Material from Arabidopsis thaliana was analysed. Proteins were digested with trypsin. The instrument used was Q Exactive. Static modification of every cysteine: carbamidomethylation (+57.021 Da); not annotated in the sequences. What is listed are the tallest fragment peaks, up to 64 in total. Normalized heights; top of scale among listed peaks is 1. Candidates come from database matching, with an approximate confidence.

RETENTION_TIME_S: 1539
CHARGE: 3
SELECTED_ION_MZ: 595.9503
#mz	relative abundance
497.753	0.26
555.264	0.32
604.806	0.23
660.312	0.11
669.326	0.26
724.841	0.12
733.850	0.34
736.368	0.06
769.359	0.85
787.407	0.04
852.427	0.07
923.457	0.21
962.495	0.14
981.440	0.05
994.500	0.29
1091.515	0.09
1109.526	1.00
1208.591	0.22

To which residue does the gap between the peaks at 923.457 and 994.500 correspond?
Spacing 71.043 -> alanine (A), residue mass 71.037.

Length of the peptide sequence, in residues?
Peptide length = 16 residues.

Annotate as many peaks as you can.
852.43 is y(7) | 923.46 is y(8) | 994.50 is y(9) | 497.75 is y(9)^2 | 1109.53 is y(10) | 555.26 is y(10)^2 | 1208.59 is y(11) | 604.81 is y(11)^2 | 669.33 is y(12)^2 | 733.85 is y(13)^2 | 769.36 is y(14)^2 | 1091.52 is y(10)-H2O | 660.31 is y(12)-H2O^2 | 724.84 is y(13)-H2O^2

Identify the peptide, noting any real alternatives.
TFAEEVN(+0.98)AAFRDSAEK (99%)